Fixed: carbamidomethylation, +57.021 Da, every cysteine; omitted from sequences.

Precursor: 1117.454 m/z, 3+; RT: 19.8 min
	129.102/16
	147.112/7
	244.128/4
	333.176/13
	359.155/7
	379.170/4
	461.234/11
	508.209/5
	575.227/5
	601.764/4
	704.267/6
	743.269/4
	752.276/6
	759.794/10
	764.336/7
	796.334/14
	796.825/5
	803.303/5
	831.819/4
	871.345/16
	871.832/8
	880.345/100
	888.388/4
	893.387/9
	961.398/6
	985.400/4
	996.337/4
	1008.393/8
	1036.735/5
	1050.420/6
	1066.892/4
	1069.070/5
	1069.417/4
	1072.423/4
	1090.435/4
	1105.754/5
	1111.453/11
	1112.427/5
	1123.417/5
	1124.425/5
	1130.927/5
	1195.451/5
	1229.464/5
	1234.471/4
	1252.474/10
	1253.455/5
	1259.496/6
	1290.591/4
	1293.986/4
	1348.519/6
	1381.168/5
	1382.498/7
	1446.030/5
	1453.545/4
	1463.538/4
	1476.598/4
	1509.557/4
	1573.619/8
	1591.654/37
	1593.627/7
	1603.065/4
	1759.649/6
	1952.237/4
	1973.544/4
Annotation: {"y1": 147.112, "y3": 333.176, "y4": 461.234, "y7": 764.336, "y8": 893.387, "y9": 1008.393, "y10": 1123.417, "y11": 1252.474, "y13++": 759.794, "y14++": 803.303, "y15++": 831.819, "y16": 1759.649, "y16++": 880.345, "y19++": 1066.892, "y20++": 1130.927, "y21++": 1195.451, "y22++": 1259.496, "b2": 244.128, "b3": 359.155, "b5": 575.227, "b6": 704.267, "b8": 961.398, "b9": 1090.435, "b12": 1476.598, "b13": 1591.654, "b13++": 796.334, "b17++": 985.400, "b21++": 1229.464, "b22++": 1293.986, "b26++": 1509.557, "y1-H2O": 129.102, "y11-H2O": 1234.471, "y16-H2O++": 871.345, "y16-NH3++": 871.832, "b9-H2O": 1072.423, "b13-H2O": 1573.619, "b28-H2O++": 1593.627, "precursor-H2O+++": 1111.453, "int PGSH": 379.170, "int PGSHE": 508.209, "y10 iso1": 1124.425}
Leading candidate: KDDSEEEKEKEEDPGSHEEDDESSEQGEK (confidence 99%)
Molecular formula: C131H200N36O67
Calculated mass: 3349.3350 Da
Intensity explained: 79%
Cleavages seen: 22 of 28
Protein: Sarcoplasmic reticulum histidine-rich calcium-binding protein (HRC, P23327)
Protein positions: 479-507
Measured neutral mass: 3349.340 Da
Stretches of unproven order: K1-D2, S4-E5, S23-E25, G27-E28

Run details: Origin (species): Homo sapiens. Conditions of this sample: clinical group: histologically normal; time: adult; material: heart; extract: SDS-PAGE gel protein fractionation; method: gel fractionation, LTQ Orbitrap Elite; fraction: 08. For digestion, trypsin was used. Precursor fragmentation: HCD.